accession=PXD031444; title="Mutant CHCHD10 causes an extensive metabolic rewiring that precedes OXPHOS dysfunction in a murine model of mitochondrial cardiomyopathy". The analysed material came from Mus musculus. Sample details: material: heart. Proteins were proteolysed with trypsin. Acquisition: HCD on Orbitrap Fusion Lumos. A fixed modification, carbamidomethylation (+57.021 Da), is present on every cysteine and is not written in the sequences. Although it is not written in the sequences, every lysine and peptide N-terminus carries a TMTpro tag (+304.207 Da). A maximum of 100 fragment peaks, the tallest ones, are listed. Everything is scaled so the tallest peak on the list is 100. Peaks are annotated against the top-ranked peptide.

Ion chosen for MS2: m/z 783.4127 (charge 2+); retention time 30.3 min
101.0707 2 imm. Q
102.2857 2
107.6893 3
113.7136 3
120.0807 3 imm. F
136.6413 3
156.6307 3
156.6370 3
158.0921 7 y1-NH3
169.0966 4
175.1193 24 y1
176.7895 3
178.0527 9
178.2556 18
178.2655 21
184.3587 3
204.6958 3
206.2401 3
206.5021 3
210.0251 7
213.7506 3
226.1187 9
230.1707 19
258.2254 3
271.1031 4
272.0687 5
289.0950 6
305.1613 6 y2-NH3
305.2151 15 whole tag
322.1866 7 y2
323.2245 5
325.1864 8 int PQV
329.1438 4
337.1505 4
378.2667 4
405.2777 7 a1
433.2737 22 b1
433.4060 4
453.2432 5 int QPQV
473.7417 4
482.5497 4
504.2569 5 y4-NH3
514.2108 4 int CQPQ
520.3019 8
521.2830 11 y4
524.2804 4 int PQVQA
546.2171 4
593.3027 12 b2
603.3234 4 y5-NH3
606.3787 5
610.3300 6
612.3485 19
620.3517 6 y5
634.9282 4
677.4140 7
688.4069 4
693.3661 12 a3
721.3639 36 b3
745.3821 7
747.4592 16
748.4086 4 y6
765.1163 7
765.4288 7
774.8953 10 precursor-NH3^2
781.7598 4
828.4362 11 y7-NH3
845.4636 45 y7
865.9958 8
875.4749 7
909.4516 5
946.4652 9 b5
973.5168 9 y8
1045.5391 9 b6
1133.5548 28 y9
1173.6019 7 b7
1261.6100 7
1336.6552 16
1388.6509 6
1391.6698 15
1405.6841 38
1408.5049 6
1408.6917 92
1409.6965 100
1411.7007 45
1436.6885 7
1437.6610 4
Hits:
- QCQPQVQAFR	high, 99%
Molecular formula: C61[13C]7H109N19[15N]2O19S | Error: +0.2 ppm | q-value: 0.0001 | Species: Mus musculus | Measured neutral mass: 1564.811 Da | Residues the ladder does not order: none